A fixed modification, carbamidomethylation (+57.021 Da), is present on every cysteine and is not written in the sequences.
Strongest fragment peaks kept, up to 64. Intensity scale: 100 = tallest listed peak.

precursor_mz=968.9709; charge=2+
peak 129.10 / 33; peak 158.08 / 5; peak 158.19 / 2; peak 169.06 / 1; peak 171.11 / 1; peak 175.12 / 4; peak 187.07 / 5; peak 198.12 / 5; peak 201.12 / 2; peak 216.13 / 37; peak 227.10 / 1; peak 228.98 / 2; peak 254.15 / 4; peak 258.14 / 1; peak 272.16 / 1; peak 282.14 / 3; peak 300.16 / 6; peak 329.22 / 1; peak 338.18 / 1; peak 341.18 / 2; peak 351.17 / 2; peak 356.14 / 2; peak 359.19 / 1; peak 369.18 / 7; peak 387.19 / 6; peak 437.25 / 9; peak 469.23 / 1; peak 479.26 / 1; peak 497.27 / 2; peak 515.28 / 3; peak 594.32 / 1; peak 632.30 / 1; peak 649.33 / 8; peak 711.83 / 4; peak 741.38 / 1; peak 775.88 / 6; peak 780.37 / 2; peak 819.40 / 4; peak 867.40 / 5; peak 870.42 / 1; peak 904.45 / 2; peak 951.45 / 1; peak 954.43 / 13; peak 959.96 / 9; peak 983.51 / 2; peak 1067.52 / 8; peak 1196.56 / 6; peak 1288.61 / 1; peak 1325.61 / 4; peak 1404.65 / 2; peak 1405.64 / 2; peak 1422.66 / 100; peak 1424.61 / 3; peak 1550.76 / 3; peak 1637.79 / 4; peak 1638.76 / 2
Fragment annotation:
mz,ion
175.12,y1
338.18,y2
437.25,y3
649.33,y5
780.37,y6
867.40,y7
954.43,y8
1067.52,y9
1196.56,y10
1325.61,y11
1422.66,y12
711.83,y12 2+
1550.76,y13
775.88,y13 2+
1637.79,y14
819.40,y14 2+
904.45,y16 2+
187.07,b2
300.16,b3
387.19,b4
515.28,b5
741.38,b7
870.42,b8
983.51,b9
1288.61,b12
632.30,y5-NH3
1404.65,y12-H2O
1405.64,y12-NH3
169.06,b2-H2O
282.14,b3-H2O
369.18,b4-H2O
497.27,b5-H2O
594.32,b6-H2O
272.16,a3
359.19,a4
959.96,p-H2O 2+
171.11,internal-GI
198.12,internal-SK-H2O
201.12,internal-IS
216.13,internal-SK
227.10,internal-PE
258.14,internal-GIS
329.22,internal-ISK
356.14,internal-PEE
469.23,internal-PEEI
Top candidate: EGISKPEEISSMPDVYR
Est. probability: 0.99
Other possibilities: none
Matched intensity: 84%
Backbone bonds with an ion: 15 of 16
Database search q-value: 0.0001
Precursor neutral mass: 1935.927 Da
Order not shown by the fragments: P13-D14

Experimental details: Enzymatic digestion was performed using trypsin. These are HCD spectra acquired on Orbitrap Exploris 480.